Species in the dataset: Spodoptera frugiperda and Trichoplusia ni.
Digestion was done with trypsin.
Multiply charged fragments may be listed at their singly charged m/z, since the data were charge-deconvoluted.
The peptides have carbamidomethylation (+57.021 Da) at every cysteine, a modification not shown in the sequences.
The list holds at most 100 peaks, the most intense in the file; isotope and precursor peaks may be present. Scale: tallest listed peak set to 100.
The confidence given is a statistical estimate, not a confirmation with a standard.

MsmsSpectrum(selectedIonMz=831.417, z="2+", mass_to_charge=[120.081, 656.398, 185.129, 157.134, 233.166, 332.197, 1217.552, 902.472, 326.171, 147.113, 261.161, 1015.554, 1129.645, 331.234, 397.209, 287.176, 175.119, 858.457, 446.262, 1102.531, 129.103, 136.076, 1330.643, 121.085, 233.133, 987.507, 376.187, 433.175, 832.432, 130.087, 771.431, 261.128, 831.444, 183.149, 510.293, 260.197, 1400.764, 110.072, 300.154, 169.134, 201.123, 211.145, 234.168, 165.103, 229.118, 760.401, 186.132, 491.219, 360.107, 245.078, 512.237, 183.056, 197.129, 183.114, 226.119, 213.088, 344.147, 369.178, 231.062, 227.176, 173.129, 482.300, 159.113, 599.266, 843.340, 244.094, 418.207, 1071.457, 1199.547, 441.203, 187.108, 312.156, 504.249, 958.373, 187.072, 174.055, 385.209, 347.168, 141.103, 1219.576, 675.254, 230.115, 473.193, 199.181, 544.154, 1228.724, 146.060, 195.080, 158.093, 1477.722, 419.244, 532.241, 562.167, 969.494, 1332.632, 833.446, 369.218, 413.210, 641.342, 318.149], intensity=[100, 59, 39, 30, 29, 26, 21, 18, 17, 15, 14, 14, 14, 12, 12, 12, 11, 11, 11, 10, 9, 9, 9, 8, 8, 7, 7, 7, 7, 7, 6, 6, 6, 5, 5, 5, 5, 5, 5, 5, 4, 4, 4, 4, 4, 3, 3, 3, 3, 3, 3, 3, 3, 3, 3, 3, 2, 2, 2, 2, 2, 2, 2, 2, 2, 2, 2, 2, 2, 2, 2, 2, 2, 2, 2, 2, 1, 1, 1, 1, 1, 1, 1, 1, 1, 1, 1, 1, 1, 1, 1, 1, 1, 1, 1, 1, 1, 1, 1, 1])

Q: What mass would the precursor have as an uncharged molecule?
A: Mass (neutral) 1660.819 Da, computed as (m/z − 1.00728) × 2.

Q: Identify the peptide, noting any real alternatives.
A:
#1 ALFLDDESDPLDALK - secure

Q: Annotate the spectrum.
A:
147.113	y1
260.197	y2
331.234	y3
446.262	y4
656.398	y6
771.431	y7
858.457	y8
987.507	y9
1102.531	y10
1217.552	y11
1330.643	y12
1477.722	y13
185.129	b2
332.197	b3
129.103	y1-H2O
130.087	y1-NH3
969.494	y9-H2O
1199.547	y11-H2O
157.134	a2
183.149	int. PL-CO
187.072	int. DA
201.123	int. LD-CO
211.145	int. PL
213.088	int. DP
229.118	int. LD
231.062	int. DD
233.166	int. LF-CO
245.078	int. DE
261.161	int. LF
300.154	int. LDA
326.171	int. DPL
344.147	int. LDD
360.107	int. DDE
376.187	int. FLD
397.209	int. PLDA
510.293	int. PLDAL
120.081	imm(F)
121.085	imm(F) M+1
186.132	b2 M+1
234.168	int. LF-CO M+1